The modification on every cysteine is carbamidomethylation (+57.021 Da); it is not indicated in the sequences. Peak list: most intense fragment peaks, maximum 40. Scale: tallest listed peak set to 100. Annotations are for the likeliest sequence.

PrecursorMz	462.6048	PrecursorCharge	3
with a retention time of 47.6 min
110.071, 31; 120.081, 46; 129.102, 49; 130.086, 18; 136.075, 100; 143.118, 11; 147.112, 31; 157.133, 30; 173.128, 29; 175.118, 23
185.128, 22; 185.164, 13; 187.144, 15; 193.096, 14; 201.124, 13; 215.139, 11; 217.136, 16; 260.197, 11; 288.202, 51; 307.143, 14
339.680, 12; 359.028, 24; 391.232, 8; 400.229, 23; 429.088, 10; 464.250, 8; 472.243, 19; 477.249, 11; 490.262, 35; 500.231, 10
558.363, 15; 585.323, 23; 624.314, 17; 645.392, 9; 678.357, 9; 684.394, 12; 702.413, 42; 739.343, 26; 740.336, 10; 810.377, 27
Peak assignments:
147.11  y1
260.20  y2
558.36  y5
645.39  y6
702.41  y7
472.24  b4
585.32  b5
684.39  b6
129.10  y1-H2O
130.09  y1-NH3
Putative peptide: IKDDIVGSGIQLK 0.99
Molecular formula: C61H108N16O20; Calculated mass: 1384.7926 Da; Mass error: -0.0 ppm; Matched intensity: 26%; Cleavages seen: 7 of 12; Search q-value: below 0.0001; Measured neutral mass: 1384.793 Da

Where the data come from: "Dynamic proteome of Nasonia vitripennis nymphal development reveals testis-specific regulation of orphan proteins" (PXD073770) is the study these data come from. The sample was taken from Nasonia vitripennis. Digestion of the proteins employed trypsin. Recorded on Q Exactive HF.